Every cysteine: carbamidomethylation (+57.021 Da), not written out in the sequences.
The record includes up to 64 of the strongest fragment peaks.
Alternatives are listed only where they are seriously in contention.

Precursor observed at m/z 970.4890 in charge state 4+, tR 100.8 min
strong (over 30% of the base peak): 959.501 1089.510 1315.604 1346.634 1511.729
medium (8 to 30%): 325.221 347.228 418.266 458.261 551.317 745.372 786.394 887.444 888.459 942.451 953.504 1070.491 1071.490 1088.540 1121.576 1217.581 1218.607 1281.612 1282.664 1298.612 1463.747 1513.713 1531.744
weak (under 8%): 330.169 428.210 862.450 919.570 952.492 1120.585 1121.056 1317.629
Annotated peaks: 347.228 y3 +LSK, 418.266 y4 +A, 862.450 y8, 959.501 y9 +P, 1088.540 y10 +E, 1217.581 y11 +E, 1346.634 y12 +E, 1531.744 y14 +GK, 1282.664 y24++, 458.261 b4, 745.372 b7 +SEA, 1089.510 b10 +NTE, 1315.604 b12 +PE, 1511.729 b14 +PV, 330.169 y6-NH3++, 942.451 b9-H2O, 1071.490 b10-H2O, 325.221 int(PVK), 551.317 int(PEPVK)
Top hit: KTEVSEANTEPEPVKPEGLVVNGKEEEPSVEEALSK, 0.90
Mods: none; Formula: C166H272N42O64; Precursor error: -1.3 ppm; Share of listed intensity explained: 74%; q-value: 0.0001; From protein: Beta-adducin (Add2, Q9QYB8); Species: Mus musculus; Observed mass: 3877.927 Da; Order not fixed by the main ion series: K1-V4, S5-A7, N8-E10, P11-E12, P13-V14, K15-N22, G23-K24, S29-E32, L34-K36

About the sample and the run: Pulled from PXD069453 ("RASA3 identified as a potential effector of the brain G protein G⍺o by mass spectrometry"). Species of origin: Mus musculus. The sample: material: whole brain lysate immunoprecipitate; treatment: anti-Gαo IP, GTPγS; dose: 100 µM nucleotide; extract: gel plug in-gel tryptic digest. Proteolysis was carried out with trypsin. Spectra were acquired on Q Exactive Plus.